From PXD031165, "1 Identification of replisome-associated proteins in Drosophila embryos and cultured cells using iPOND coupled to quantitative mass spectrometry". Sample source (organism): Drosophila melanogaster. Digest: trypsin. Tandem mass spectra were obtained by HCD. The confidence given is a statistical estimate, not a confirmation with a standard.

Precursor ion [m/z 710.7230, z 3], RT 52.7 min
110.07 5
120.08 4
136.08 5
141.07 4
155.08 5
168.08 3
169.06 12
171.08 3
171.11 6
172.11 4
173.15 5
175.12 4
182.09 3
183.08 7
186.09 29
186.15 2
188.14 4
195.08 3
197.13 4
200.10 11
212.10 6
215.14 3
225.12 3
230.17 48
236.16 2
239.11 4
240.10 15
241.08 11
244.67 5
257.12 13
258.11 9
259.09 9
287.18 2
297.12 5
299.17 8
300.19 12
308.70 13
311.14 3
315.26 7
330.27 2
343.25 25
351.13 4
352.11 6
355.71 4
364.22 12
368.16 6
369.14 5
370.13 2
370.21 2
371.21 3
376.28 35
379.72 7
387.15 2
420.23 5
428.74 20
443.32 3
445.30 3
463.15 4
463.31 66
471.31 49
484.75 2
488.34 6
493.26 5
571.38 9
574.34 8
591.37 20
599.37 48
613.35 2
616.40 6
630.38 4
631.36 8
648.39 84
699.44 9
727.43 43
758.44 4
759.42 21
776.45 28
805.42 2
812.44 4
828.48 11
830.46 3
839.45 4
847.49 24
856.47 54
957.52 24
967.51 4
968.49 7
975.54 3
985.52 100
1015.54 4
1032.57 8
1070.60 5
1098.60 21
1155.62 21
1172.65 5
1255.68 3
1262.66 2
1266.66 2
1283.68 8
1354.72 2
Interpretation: (+229.16)-LQQQEELGQAQGQSK(+229.16) (confident, 99%)
Calculated mass: 2129.1482 Da
Mass error: -0.5 ppm
Cleavages seen: 14 of 14
Protein: Hat-trick, isoform D (htk, Q9VWP5)
Position in protein: 2002-2016
Taxon: Drosophila melanogaster
Stretches of unproven order: none
Peaks accounted for: 171.11 [int(LG)] | 172.11 [int(QA-CO)] | 186.09 [int(GQ)] | 200.10 [int(QA)] | 230.17 [cleaved tag] | 240.10 [int(QE-H2O)] | 241.08 [int(EE-H2O)] | 257.12 [int(QQ)] | 258.11 [int(QE)] | 259.09 [int(EE)] | 287.18 [y3-H2O^2] | 299.17 [int(LGQ)] | 315.26 [a1] | 343.25 [b1] | 369.14 [int(QEE-H2O)] | 370.21 [int(LGQA)] | 376.28 [y1] | 379.72 [y5-H2O^2] | 387.15 [int(QEE)] | 443.32 [a2] | 445.30 [y2-H2O] | 463.31 [y2] | 471.31 [b2] | 571.38 [a3] | 574.34 [y3-NH3] | 591.37 [y3] | 599.37 [b3] | 630.38 [y4-H2O] | 631.36 [y4-NH3] | 648.39 [y4] | 699.44 [a4] | 727.43 [b4] | 758.44 [y5-H2O] | 759.42 [y5-NH3] | 776.45 [y5] | 828.48 [a5] | 830.46 [y6-NH3] | 839.45 [b5-NH3] | 847.49 [y6] | 856.47 [b5] | 957.52 [a6] | 967.51 [b6-H2O] | 968.49 [b6-NH3] | 975.54 [y7] | 985.52 [b6] | 1015.54 [y8-NH3] | 1032.57 [y8] | 1070.60 [a7] | 1098.60 [b7] | 1155.62 [b8] | 1255.68 [a9] | 1266.66 [b9-NH3] | 1283.68 [b9] | 1354.72 [b10]